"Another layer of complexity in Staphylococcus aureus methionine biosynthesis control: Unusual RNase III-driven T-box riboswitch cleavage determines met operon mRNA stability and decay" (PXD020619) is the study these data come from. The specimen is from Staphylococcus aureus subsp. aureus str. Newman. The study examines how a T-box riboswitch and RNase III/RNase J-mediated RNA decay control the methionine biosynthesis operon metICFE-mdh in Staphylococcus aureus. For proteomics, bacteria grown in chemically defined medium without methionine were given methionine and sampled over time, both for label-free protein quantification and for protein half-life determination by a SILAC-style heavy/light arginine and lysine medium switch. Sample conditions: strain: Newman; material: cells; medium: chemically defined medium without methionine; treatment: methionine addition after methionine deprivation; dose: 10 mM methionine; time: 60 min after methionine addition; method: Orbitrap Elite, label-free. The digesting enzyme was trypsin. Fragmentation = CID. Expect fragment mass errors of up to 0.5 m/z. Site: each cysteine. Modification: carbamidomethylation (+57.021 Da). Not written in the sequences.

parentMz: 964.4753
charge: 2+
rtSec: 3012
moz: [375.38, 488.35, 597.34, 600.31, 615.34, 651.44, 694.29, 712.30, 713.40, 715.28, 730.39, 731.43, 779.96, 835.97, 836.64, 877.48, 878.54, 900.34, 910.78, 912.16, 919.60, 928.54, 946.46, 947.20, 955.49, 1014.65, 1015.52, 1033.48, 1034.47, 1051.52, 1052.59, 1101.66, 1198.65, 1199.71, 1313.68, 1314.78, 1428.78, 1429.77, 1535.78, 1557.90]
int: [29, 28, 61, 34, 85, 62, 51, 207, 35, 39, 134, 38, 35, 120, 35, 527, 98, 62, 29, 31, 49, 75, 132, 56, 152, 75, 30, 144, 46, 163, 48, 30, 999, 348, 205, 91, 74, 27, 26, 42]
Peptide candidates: {"EKIEDDPSHPEYIVTR": 0.99}
Molecular formula: C84H130N22O30 | Error: +1.9 ppm | Bond coverage: 11 of 15 | Order not fixed by the main ion series: E1-K2, P10-E11, V14-R16
Assigned peaks:
375.38  y3
488.35  y4
597.34  b5-H2O
615.34  b5
651.44  y5
712.30  b6-H2O
730.39  b6
731.43  b6 isotope
835.97  y14++
877.48  y7
878.54  y7 isotope
955.49  precursor-H2O++
1014.65  y8
1015.52  y8 isotope
1033.48  b9-H2O
1051.52  b9
1052.59  b9 isotope
1101.66  y9
1198.65  y10
1199.71  y10 isotope
1313.68  y11
1314.78  y11 isotope
1428.78  y12
1429.77  y12 isotope
1535.78  b13-H2O
1557.90  y13